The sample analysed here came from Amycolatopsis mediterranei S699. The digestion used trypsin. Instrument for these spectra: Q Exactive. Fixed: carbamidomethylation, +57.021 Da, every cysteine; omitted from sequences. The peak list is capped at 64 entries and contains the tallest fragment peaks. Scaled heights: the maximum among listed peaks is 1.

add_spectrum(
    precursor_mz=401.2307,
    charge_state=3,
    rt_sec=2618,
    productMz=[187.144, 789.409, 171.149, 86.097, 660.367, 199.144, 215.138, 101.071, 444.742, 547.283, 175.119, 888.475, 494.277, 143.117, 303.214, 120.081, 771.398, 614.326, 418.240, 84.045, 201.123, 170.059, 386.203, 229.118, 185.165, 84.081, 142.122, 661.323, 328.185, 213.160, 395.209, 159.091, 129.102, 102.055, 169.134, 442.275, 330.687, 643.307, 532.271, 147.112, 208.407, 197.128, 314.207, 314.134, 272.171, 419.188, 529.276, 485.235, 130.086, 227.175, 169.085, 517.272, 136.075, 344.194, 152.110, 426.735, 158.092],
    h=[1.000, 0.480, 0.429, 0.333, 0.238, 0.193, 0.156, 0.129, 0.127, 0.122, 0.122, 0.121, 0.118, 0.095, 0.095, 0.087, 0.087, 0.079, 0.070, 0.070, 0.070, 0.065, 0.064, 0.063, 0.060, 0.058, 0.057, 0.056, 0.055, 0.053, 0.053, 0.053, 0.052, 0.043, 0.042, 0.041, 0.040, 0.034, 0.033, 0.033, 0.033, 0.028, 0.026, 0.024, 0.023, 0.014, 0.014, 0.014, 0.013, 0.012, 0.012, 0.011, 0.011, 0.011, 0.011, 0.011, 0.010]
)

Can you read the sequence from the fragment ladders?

The precursor at m/z 401.2307 with charge 3+ has a neutral mass of 1200.670 Da.

The y-ion series, read from the C-terminus, with a start of 19.018 (water plus a proton):
y1 147.112: +128.094 = K
y2 303.214: +156.102 = R
y3 418.240: +115.026 = D
y4 547.283: +129.043 = E
y5 660.367: +113.084 = L/I
y6 789.409: +129.042 = E
y7 888.475: +99.066 = V
Remainder from the last y ion to MH+: 313.20 = a gap of unknown composition

b ladder as read from the N-terminus, with a proton (1.007) as the base:
b2 215.138: +214.131 = maybe L/I + T; order not shown
b3 314.207: +99.069 = V

From these steps alone: [gap 214.131]VVELEDRK. Mass does not tell L from I, so L stands for either.

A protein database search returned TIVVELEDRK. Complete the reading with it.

- TI: calculated 214.132, observed 214.131
Its calculated mass is 1200.671 Da, and the precursor gives 1200.670.

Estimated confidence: confident, 99%
Peaks accounted for:
ion	m/z
y1	147.112
y2	303.214
y2(2+)	152.110
y3	418.240
y4	547.283
y5	660.367
y5(2+)	330.687
y6	789.409
y6(2+)	395.209
y7	888.475
y7(2+)	444.742
y8(2+)	494.277
b2	215.138
b3	314.207
y1-18	129.102
y1-17	130.086
y4-18	529.276
y6-18	771.398
y6-18(2+)	386.203
b2-18	197.128
a2	187.144
int VV-28	171.149
int IV-28	185.165
int VV	199.144
int VE-28	201.123
int IV	213.160
int VE	229.118
int VVE	328.185
imm E-18	84.045
imm K-17	84.081
imm L/I	86.097
imm E	102.055